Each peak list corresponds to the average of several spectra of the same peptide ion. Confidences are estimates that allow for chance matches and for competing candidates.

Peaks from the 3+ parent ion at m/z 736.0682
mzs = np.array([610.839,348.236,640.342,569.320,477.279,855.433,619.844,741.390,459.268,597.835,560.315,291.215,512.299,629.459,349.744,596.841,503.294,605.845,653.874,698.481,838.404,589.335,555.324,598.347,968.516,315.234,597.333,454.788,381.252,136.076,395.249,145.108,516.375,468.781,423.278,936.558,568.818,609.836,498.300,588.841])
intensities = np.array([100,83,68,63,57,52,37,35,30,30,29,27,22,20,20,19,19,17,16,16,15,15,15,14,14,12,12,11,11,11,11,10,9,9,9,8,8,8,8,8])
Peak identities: [(136.076, "immonium Y"), (145.108, "whole tag"), (291.215, "y(1)"), (315.234, "b(3)^2+"), (348.236, "y(2)"), (395.249, "b(4)^2+"), (459.268, "y(3)-H2O"), (468.781, "b(5)^2+"), (477.279, "y(3)"), (503.294, "b(6)-H2O^2+"), (512.299, "b(6)^2+"), (516.375, "b(2)"), (560.315, "b(7)-H2O^2+"), (569.320, "b(7)^2+"), (610.839, "b(8)-H2O^2+"), (619.844, "b(8)^2+"), (629.459, "b(3)"), (640.342, "y(4)"), (741.390, "y(5)"), (838.404, "y(6)-NH3"), (855.433, "y(6)"), (936.558, "b(5)"), (968.516, "y(7)")]
Match: [iTRAQ4plex]-K[iTRAQ4plex]VLC[Carbamidomethyl]FSNTLNTYEGK[iTRAQ4plex] (confidence 99%)
Molecular formula: C90[13C]9H160N23[15N]3O28S
Theoretical neutral mass: 2205.1829 Da
Order taken from the database: K1-V2

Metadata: Sampled organism(s): Plasmodium falciparum. Method used for fragmentation: HCD.